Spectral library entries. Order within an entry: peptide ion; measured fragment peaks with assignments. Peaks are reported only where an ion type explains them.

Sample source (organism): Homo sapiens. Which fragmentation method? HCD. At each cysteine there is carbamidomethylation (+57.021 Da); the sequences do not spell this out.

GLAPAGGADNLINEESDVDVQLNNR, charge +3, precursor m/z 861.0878
  [141.102,11] (int AP-28)
  [143.118,38] (a2)
  [169.097,10] (int AP)
  [171.113,30] (b2)
  [175.119,34] (y1)
  [203.067,7] (int SD)
  [226.083,11] (int NE-18)
  [226.119,15] (int PAG)
  [228.135,10] (int NL)
  [242.150,12] (b3)
  [244.093,34] (int NE)
  [289.163,13] (y2)
  [354.177,10] (int PAGGA)
  [373.136,22] (int NEE)
  [382.247,7] (a5)
  [403.206,33] (y3)
  [410.240,7] (b5)
  [469.205,15] (int PAGGAD)
  [516.289,43] (y4)
  [627.322,14] (y5-17)
  [644.347,49] (y5)
  [743.414,46] (y6)
  [824.391,10] (b10)
  [841.420,10] (y7-17)
  [858.443,100] (y7)
  [937.478,17] (b11)
  [957.512,35] (y8)
  [1072.545,24] (y9)
  [1159.566,32] (y10)
  [1288.616,13] (y11)
  [1531.707,20] (y13)
Reliability: 99%

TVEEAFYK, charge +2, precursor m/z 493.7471
  [120.082,10] (imm F)
  [129.103,14] (y1-18)
  [130.087,5] (y1-17)
  [136.076,5] (imm Y)
  [147.114,10] (y1)
  [173.129,100] (a2)
  [201.124,17] (b2)
  [259.094,5] (int EE)
  [292.166,2] (y2-18)
  [310.177,25] (y2)
  [312.120,5] (int EEA-18)
  [330.131,10] (int EEA)
  [348.156,1] (int EAF)
  [457.247,8] (y3)
  [477.199,4] (int EEAF)
  [528.284,12] (y4)
  [639.319,2] (y5-18)
  [657.327,11] (y5)
  [768.357,10] (y6-18)
  [786.370,53] (y6)
  [885.434,5] (y7)
Reliability: 99%

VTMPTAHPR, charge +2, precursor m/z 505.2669
  [110.072,11] (imm H)
  [112.087,2] (imm R-17)
  [171.113,3] (int PT-28)
  [173.093,6] (int TA)
  [173.129,17] (a2)
  [175.119,13] (y1)
  [183.113,20] (b2-18)
  [199.108,4] (int PT)
  [201.124,20] (b2)
  [205.101,6] (int TM-28)
  [233.095,2] (int TM)
  [255.145,2] (y2-17)
  [272.172,11] (y2)
  [314.153,5] (b3-18)
  [339.687,2] (y6^2+)
  [407.204,5] (int PTAH)
  [409.231,6] (y3)
  [480.268,9] (y4)
  [581.317,16] (y5)
  [660.361,3] (y6-18)
  [661.339,5] (y6-17)
  [678.369,100] (y6)
  [791.404,3] (y7-18)
  [809.412,22] (y7)
  [910.460,7] (y8)
Reliability: 99%

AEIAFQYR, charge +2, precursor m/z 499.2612
  [120.081,100] (imm F)
  [136.076,2] (imm Y)
  [157.134,7] (int IA-28)
  [158.093,5] (y1-17)
  [173.093,42] (a2)
  [175.120,15] (y1)
  [185.129,7] (int IA)
  [201.088,53] (b2)
  [276.136,7] (int FQ)
  [286.177,2] (a3)
  [314.174,12] (b3)
  [321.156,6] (y2-17)
  [338.183,10] (y2)
  [449.212,5] (y3-17)
  [466.243,16] (y3)
  [613.312,53] (y4)
  [684.349,92] (y5)
  [797.433,60] (y6)
Reliability: 99%